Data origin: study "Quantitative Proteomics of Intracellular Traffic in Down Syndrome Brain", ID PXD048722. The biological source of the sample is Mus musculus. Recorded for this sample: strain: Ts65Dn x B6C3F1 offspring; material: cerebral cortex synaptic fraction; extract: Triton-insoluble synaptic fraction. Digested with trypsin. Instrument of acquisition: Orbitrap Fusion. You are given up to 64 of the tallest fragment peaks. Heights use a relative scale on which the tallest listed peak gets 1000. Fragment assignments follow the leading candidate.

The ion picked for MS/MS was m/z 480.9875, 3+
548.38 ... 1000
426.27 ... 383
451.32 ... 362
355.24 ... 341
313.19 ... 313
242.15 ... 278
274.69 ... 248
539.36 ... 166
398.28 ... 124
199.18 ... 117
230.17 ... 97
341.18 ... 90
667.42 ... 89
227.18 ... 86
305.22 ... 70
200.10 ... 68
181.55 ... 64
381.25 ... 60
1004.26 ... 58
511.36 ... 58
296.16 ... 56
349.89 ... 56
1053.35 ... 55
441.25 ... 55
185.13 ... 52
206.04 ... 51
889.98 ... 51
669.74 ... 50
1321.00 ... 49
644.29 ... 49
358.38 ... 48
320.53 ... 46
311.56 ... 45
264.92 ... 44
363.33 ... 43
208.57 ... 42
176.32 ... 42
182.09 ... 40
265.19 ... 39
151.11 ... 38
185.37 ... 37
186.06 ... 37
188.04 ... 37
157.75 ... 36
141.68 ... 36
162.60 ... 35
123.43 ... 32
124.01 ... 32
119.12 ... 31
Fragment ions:
451.32  y1 +K(tmtpro)
548.38  y2 +P
274.69  y2 2+
227.18  b2 +IL
355.24  b3 +Q
426.27  b4 +A
539.36  b5 +I
667.42  b6 +Q
199.18  a2
398.28  a4
511.36  a5
185.13  AI internal
200.10  QA internal
242.15  LQ internal
313.19  LQA internal
441.25  QAIQ internal
305.22  tag ion
Leading candidate: ILQAIQLLPK(tmtpro)
Chance of being right: 0.99
Mods: a TMTpro tag on K10
Molecular formula: C62[13C]7H122N14[15N]2O16
Theoretical neutral mass: 1439.9400 Da
Precursor mass error: +0.4 ppm
Matched intensity: 71%
Protein's organism: Mus musculus